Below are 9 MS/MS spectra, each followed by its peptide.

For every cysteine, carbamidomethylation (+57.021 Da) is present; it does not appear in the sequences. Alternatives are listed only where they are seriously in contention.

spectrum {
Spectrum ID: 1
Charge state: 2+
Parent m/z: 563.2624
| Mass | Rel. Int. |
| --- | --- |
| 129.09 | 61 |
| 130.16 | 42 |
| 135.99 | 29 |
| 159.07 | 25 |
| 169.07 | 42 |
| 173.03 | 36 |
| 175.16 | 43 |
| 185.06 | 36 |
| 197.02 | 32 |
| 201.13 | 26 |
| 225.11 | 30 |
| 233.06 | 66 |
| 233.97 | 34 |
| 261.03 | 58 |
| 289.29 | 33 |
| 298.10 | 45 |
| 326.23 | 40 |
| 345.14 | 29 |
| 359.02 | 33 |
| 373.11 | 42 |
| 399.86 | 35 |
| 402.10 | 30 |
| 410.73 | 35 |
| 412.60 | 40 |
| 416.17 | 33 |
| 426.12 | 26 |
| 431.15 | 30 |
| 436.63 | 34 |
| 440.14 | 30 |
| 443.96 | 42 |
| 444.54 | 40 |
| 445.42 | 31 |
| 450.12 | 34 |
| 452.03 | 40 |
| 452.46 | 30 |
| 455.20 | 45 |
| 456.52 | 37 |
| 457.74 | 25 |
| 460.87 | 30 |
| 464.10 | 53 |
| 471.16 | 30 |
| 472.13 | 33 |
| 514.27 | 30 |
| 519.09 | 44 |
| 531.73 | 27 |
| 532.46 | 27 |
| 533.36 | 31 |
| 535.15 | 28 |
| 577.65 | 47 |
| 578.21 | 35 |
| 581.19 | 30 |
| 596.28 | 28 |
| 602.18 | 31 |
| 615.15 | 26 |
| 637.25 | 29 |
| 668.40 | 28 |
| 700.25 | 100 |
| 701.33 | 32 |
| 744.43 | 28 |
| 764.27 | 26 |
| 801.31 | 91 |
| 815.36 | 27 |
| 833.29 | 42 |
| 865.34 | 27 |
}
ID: M[Oxidation]LTWQAGM[Oxidation]R (prob. 90%)
From protein: Putative branched-chain amino acid aminotransferase (Tery_4094, Q10XC2)
Fragment ions: [(159.07, "immonium W"), (175.16, "y1"), (233.06, "a2"), (261.03, "b2"), (450.12, "y4"), (578.21, "y5"), (764.27, "y6"), (865.34, "y7")]

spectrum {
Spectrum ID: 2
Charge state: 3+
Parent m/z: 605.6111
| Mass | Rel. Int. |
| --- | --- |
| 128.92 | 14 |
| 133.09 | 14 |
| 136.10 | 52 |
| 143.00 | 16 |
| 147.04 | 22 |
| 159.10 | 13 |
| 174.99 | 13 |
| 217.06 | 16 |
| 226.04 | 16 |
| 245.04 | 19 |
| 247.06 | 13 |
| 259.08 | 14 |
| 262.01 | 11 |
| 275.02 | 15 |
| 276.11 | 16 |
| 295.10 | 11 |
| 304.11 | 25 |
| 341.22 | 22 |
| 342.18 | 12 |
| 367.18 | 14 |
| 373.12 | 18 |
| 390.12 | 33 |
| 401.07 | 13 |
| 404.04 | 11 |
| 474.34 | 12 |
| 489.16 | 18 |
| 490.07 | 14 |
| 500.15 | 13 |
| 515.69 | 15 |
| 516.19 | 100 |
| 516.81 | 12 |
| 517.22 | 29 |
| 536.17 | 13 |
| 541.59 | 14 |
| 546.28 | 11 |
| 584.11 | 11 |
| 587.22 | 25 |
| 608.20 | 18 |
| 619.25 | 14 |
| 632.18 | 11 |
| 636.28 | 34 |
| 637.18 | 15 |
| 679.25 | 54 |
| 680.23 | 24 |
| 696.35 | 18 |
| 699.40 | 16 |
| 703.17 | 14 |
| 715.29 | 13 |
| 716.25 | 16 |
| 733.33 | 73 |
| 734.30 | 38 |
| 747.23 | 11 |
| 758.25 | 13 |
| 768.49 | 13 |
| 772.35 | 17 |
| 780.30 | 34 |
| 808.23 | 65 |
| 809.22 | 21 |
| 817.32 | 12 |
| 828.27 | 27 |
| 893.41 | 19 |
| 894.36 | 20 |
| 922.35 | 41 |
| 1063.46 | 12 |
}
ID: RFPDYENCPFVNEK (prob. 99%)
From protein: N-acyl-D-glucosamine 2-epimerase (Tery_5018, Q10UZ4)
Fragment ions: [(136.10, "immonium Y"), (147.04, "y1"), (245.04, "y4^2"), (259.08, "y2-NH3 or b4^2"), (276.11, "y2"), (304.11, "b2"), (367.18, "y6^2"), (373.12, "y3-NH3 or a3"), (390.12, "y3"), (489.16, "y4"), (516.19, "b4"), (541.59, "b8^2"), (619.25, "y5-NH3"), (636.28, "y5"), (637.18, "y5 M+1"), (679.25, "b5"), (680.23, "b5 M+1"), (715.29, "y6-H2O"), (716.25, "y6-NH3"), (733.33, "y6"), (734.30, "y6 M+1"), (780.30, "a6"), (808.23, "b6"), (809.22, "b6 M+1"), (893.41, "y7"), (922.35, "b7")]

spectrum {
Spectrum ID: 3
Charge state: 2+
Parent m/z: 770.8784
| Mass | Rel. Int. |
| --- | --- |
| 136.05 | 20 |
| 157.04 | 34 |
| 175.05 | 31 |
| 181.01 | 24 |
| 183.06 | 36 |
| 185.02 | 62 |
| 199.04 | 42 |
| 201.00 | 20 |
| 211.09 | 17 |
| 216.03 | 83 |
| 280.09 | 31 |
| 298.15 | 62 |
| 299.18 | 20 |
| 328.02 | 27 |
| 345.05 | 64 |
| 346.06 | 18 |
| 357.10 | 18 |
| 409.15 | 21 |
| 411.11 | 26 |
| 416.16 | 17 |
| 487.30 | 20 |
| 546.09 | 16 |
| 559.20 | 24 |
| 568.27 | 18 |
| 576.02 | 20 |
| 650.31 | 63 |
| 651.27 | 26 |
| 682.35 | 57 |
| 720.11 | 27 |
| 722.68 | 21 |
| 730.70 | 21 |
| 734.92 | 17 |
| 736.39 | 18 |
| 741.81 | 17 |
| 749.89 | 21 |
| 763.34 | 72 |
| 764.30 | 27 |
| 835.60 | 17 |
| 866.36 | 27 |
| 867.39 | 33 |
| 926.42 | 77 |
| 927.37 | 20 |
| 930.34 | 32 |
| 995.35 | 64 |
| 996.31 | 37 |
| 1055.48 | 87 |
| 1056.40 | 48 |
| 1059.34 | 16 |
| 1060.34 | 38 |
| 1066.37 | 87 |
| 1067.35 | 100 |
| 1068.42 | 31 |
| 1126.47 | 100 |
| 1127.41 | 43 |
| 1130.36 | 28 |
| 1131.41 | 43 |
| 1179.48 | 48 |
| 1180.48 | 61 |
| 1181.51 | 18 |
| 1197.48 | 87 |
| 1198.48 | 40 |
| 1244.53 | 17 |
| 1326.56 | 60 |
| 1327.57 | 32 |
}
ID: SPILAECFTLM[Oxidation]SR (prob. 90%)
From protein: Magnesium-protoporphyrin IX monomethyl ester [oxidative] cyclase (acsF, Q118B4)
Fragment ions: [(157.04, "a2 or y1-H2O"), (175.05, "y1"), (185.02, "b2"), (280.09, "b3-H2O"), (298.15, "b3"), (409.15, "y3"), (411.11, "b4"), (930.34, "y7"), (1059.34, "y8"), (1130.36, "y9")]

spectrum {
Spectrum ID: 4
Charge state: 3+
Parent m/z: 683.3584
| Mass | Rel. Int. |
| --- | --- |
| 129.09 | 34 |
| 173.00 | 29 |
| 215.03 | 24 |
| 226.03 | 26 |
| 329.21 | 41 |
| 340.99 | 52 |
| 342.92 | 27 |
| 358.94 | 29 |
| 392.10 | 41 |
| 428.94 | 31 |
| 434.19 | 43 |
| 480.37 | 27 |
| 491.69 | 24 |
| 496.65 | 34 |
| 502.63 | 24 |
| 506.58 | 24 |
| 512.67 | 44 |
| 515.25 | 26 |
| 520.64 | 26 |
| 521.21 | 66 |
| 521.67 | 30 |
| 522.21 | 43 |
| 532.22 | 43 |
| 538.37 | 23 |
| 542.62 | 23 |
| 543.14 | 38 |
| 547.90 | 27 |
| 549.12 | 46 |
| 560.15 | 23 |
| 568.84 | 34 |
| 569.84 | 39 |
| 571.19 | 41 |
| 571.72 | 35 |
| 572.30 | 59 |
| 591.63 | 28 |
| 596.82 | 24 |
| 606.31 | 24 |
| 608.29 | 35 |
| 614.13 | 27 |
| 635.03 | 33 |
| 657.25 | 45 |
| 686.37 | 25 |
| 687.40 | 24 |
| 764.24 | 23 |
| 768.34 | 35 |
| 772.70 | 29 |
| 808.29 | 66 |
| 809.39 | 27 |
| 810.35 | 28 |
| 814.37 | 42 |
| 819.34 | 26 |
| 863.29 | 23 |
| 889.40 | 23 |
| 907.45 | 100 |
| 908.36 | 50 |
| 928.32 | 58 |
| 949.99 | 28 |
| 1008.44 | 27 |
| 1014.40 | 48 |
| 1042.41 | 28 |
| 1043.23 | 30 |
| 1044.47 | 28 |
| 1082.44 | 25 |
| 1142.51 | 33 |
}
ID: TRVTNIENNVVTVSSGETK (prob. 99%)
From protein: NADH:ubiquinone reductase (non-electrogenic) (Tery_2062, Q113M1)
Fragment ions: [(129.09, "y1-H2O"), (329.21, "a3"), (434.19, "y4"), (521.21, "y5"), (521.67, "b9^2"), (571.19, "b10^2"), (572.30, "b5"), (608.29, "y6"), (764.24, "b14^2"), (808.29, "y8"), (809.39, "y8 M+1"), (814.37, "b7"), (889.40, "y9-H2O"), (907.45, "y9"), (908.36, "y9 M+1"), (928.32, "b8"), (1042.41, "b9")]

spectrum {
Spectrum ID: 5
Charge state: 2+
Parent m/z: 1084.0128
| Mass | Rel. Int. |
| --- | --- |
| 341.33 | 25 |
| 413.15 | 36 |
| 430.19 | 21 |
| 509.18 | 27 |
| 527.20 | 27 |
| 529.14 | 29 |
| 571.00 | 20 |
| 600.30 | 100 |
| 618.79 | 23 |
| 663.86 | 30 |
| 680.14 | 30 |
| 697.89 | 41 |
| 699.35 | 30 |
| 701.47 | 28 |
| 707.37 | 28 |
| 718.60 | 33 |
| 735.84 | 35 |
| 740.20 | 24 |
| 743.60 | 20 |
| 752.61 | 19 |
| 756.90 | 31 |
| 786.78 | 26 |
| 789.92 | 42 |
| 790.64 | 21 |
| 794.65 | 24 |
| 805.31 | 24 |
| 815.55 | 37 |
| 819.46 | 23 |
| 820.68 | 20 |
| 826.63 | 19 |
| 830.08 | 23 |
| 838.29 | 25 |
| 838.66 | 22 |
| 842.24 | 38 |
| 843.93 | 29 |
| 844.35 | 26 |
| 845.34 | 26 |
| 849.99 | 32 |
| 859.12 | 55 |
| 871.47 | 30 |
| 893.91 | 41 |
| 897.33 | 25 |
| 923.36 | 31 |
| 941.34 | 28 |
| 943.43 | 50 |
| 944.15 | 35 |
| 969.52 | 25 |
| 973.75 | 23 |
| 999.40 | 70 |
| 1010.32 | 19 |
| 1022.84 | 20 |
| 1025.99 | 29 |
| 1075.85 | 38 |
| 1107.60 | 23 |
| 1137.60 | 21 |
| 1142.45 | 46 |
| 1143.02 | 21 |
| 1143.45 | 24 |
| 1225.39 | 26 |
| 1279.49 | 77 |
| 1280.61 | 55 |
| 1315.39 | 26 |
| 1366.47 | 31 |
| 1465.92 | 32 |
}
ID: TEDGGQNWHAQVEDAVGVVR (prob. 90%)
From protein: Photosystem II assembly protein Ycf48 (ycf48, Q10YT1)
Fragment ions: [(430.19, "y4"), (529.14, "y5"), (571.00, "b6-NH3"), (600.30, "y6"), (790.64, "y14^2"), (844.35, "y8"), (943.43, "y9"), (1142.45, "y11"), (1279.49, "y12"), (1280.61, "y12 M+1"), (1465.92, "y13")]

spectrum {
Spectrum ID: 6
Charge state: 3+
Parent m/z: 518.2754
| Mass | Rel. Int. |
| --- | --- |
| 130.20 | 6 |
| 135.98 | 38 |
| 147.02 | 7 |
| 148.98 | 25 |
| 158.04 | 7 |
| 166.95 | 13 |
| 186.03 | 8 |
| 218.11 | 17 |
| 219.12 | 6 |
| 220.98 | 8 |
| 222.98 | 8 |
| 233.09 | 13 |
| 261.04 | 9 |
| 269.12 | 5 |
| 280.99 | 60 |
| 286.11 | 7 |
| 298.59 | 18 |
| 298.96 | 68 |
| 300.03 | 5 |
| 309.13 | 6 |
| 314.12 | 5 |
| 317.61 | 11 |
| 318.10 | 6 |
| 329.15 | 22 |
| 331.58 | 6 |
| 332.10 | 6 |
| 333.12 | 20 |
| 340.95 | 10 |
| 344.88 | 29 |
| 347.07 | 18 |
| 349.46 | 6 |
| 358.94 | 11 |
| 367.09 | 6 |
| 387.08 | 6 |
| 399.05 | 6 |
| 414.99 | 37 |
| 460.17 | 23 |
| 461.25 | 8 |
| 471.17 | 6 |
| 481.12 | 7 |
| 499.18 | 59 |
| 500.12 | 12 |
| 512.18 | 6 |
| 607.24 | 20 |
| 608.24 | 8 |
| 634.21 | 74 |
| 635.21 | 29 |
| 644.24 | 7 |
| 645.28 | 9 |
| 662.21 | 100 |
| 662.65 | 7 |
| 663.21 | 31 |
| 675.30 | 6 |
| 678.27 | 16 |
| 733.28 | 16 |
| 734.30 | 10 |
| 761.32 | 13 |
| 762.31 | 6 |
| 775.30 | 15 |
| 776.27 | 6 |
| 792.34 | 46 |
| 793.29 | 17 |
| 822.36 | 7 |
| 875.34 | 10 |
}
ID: ERVNYVNAFIEAK (prob. 99%)
From protein: D-3-phosphoglycerate dehydrogenase (Tery_4196, Q10X24)
Fragment ions: [(135.98, "immonium Y"), (147.02, "y1"), (218.11, "y2"), (269.12, "b2-NH3"), (286.11, "b2"), (329.15, "y3-H2O"), (347.07, "y3"), (367.09, "b3-H2O"), (460.17, "y4"), (461.25, "y4 M+1"), (471.17, "a4"), (481.12, "b4-H2O"), (499.18, "b4"), (500.12, "b4 M+1"), (607.24, "y5"), (608.24, "y5 M+1"), (634.21, "y11^2"), (644.24, "b5-H2O"), (645.28, "b5-NH3"), (662.21, "b5"), (678.27, "y6"), (761.32, "b6"), (762.31, "b6 M+1"), (775.30, "y7-NH3"), (776.27, "y7-NH3 M+1"), (792.34, "y7"), (793.29, "y7 M+1"), (875.34, "b7")]

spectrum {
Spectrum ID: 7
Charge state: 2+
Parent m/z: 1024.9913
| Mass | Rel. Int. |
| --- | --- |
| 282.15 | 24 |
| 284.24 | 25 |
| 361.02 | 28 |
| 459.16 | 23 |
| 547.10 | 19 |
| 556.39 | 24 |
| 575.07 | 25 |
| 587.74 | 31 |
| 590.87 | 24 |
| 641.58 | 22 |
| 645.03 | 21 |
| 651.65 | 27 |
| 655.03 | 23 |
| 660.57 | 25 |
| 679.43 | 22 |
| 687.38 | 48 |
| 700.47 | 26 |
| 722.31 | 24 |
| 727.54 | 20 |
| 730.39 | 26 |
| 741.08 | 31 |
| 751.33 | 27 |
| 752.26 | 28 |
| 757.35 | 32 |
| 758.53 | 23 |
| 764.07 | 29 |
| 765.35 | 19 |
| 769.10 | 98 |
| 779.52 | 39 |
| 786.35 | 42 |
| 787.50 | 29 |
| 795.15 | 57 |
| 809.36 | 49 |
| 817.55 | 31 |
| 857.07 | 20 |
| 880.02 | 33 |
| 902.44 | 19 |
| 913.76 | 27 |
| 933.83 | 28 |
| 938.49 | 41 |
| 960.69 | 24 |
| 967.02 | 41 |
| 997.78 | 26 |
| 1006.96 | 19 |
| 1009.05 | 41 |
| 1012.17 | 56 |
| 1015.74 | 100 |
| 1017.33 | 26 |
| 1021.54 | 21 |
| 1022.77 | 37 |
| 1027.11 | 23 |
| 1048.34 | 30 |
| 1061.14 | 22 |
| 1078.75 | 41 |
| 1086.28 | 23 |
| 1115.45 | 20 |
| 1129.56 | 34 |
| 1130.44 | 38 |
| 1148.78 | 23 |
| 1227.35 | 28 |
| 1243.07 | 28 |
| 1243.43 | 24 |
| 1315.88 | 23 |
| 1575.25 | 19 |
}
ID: [Gln->pyro-Glu]-QIPIAANDNGGNDVNNVNAR (prob. 90%)
From protein: Peptidase-like (Tery_0783, Q117X1)
Fragment ions: [(459.16, "y4"), (556.39, "y5-NH3 or y11-H2O^2"), (687.38, "y6"), (786.35, "y7"), (902.44, "b9-H2O"), (1129.56, "y11"), (1148.78, "b12"), (1243.43, "y12")]

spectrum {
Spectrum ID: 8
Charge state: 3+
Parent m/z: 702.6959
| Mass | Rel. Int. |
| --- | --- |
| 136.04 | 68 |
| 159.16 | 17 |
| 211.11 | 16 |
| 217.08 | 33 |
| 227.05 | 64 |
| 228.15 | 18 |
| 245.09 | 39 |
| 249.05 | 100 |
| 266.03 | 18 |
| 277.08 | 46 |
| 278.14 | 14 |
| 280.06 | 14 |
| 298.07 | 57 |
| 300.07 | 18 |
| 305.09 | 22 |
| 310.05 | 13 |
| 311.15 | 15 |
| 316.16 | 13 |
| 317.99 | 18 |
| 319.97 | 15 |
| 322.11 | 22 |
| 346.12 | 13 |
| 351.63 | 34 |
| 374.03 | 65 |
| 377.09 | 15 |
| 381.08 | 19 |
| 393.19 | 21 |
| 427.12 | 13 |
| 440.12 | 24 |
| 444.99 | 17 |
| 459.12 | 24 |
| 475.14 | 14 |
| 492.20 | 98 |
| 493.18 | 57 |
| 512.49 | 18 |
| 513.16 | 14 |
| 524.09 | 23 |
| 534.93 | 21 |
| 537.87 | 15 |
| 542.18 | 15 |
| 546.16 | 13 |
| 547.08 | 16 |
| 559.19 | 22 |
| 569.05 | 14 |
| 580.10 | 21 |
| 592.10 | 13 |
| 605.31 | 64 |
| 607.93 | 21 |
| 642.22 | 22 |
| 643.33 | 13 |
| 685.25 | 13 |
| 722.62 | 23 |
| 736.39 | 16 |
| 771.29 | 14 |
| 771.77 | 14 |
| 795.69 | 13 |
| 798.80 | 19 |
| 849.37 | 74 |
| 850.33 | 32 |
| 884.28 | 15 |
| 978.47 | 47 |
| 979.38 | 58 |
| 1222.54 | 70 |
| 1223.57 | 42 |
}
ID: YIYFPEAPFEFPIVAFR (prob. 99%)
From protein: Thioesterase (Tery_1343, Q116B6)
Fragment ions: [(136.04, "immonium Y"), (249.05, "a2"), (277.08, "b2"), (305.09, "y2-NH3"), (322.11, "y2"), (351.63, "y6^2"), (393.19, "y3"), (440.12, "b3"), (475.14, "y4-NH3"), (492.20, "y4"), (559.19, "a4"), (605.31, "y5"), (798.80, "b13-H2O^2"), (849.37, "y7"), (850.33, "y7 M+1"), (884.28, "b7"), (978.47, "y8"), (1222.54, "y10"), (1223.57, "y10 M+1")]

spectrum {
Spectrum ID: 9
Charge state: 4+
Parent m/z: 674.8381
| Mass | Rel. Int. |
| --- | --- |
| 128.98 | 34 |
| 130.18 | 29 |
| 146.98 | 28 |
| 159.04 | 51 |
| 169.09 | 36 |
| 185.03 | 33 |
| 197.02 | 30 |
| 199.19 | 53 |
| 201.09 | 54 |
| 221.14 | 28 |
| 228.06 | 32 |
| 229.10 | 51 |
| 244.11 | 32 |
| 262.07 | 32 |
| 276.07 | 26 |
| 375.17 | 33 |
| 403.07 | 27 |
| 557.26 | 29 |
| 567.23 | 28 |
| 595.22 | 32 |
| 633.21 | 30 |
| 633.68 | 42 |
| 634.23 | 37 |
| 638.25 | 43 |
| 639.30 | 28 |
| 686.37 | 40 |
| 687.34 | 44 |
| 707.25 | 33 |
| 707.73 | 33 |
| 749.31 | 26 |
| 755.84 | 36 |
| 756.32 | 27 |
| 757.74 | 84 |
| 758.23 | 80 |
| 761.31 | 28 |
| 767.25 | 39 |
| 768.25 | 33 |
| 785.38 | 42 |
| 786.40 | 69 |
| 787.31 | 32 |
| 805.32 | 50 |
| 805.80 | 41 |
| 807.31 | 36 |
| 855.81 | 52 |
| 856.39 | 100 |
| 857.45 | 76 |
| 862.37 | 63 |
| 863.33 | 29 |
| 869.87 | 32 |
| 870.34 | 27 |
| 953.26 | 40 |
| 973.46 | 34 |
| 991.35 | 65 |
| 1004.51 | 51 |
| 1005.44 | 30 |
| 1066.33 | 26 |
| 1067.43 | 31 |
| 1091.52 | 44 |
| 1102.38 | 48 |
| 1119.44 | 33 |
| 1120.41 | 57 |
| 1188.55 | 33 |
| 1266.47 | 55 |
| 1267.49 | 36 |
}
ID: VQEDKEGLSPVTFFQETKEELDK (prob. 99%)
From protein: Protein translocase subunit SecE (secE, Q119S4)
Fragment ions: [(128.98, "y1-H2O"), (146.98, "y1"), (228.06, "b2"), (262.07, "y2"), (375.17, "y3"), (633.21, "y5"), (707.25, "y11^2"), (749.31, "y12-NH3^2 or y12-H2O^2"), (757.74, "y12^2"), (761.31, "y6"), (786.40, "b7"), (787.31, "b7 M+1"), (807.31, "y13^2"), (856.39, "y14^2"), (862.37, "y7"), (863.33, "y7 M+1"), (991.35, "y8"), (1066.33, "b10-NH3"), (1119.44, "y9"), (1266.47, "y10"), (1267.49, "y10 M+1")]

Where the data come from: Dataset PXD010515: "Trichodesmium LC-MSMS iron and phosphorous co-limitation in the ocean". Biological source: Trichodesmium erythraeum IMS101. Proteins extracted, embedded in polyacrylamide tube gel, reduced, alkylated, trypsin digested, peptides extracted; label-free LC-MS/MS on Orbitrap Fusion. Conditions of this sample: strain: IMS101. The peptides result from digestion with trypsin. Acquired on Orbitrap Fusion. Fragments were measured at unit resolution, so match them within 0.5 m/z.